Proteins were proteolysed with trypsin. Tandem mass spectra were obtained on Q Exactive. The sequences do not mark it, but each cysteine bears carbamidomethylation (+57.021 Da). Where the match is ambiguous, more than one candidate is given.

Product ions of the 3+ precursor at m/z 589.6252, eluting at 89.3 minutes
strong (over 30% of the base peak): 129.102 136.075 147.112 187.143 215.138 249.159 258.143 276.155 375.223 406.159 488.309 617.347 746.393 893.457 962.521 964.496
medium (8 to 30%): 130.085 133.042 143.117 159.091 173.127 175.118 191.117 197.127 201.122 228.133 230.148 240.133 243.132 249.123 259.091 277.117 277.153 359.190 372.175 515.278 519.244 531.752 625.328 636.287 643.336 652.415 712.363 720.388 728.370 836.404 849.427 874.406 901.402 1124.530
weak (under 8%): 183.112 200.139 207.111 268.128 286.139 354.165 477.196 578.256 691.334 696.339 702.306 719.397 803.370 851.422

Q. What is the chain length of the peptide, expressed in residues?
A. It has 15 residues.

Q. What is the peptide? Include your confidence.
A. TKEGVQCAFEELVEK
Confidence: 0.99
Runners-up: nothing close

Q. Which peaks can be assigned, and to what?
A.
129.102,y1-H2O
893.457,y7
746.393,y6
258.143,b5^2
147.112,y1
964.496,y8
617.347,y5
488.309,y4
375.223,y3
406.159,internal FEE
276.155,y2
130.085,y1-NH3
519.244,internal FEEL
133.042,C(cam) immonium
515.278,b5
728.370,y6-H2O
874.406,b8
372.175,internal EEL
643.336,b6
230.148,b2
1124.530,y9
359.190,b3
625.328,b6-H2O
268.128,internal EGV-H2O
803.370,b7
354.165,internal EEL-H2O
477.196,internal AFEE
286.139,internal EGV

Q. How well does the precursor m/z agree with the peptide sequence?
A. Against the calculated m/z of 589.6258, the error is -1.1 ppm.

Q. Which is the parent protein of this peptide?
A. small monomeric GTPase (MEDL_8410, A0A8S3QD62), residues 154 to 168 (other genes whose proteins hold it: 1).

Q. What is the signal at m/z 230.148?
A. The peak at m/z 230.148 is b2: the first 2 residues (TK), charge 1+.

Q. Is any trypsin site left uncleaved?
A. The chain stayed uncut after K2, which makes 1.